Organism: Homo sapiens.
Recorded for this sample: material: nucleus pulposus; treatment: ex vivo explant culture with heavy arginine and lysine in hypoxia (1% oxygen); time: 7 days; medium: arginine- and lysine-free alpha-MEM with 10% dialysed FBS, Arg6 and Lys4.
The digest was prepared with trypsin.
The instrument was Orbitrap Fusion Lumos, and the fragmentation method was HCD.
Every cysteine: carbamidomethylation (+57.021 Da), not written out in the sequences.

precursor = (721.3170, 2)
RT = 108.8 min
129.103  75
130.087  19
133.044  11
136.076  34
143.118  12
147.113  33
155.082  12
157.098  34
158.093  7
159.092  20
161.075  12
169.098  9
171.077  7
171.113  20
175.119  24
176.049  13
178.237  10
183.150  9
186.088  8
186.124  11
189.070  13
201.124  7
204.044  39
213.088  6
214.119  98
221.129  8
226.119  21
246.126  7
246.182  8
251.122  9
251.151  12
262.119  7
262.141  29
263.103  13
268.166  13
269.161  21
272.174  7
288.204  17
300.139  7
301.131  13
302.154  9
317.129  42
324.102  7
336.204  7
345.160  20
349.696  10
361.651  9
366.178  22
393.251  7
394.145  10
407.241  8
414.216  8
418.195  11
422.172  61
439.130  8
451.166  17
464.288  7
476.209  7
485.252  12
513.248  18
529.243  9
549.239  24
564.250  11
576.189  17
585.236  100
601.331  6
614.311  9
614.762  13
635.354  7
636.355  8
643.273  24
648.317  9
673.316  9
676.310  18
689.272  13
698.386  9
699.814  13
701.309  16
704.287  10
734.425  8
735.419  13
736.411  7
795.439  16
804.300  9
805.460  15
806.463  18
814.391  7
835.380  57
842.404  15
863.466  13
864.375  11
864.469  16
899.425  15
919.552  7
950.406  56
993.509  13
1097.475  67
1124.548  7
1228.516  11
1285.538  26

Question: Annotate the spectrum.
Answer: y1 +K at 147.113; y2 +D at 262.141; y3 +C at 422.172; y4 +Y at 585.236; y5++ +H at 361.651; y6 +L at 835.380; y6++ at 418.195; y7 +D at 950.406; y8 +F at 1097.475; y8++ at 549.239; y9 +M at 1228.516; y9++ at 614.762; y10 +G at 1285.538; y10++ at 643.273; b1 +[Carbamyl]-L at 157.098; b2 +G at 214.119; b3 +M at 345.160; y1-NH3 at 130.087; y5-H2O at 704.287; a1 at 129.103; a2 at 186.124; internal GM-CO at 161.075; internal GM at 189.070; internal LH at 251.151; internal FD at 263.103; internal HY at 301.131; internal YC at 324.102; internal DLH at 366.178; internal MFD at 394.145; internal LHY at 414.216; internal YCD at 439.130; internal GMFD at 451.166; internal FDLH at 513.248; internal DLHY at 529.243; internal HYCD at 576.189; immonium C(cam) at 133.044; immonium Y at 136.076

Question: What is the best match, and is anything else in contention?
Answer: [Carbamyl]-LGMFDLHYCDK, 90%

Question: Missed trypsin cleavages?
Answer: There are none.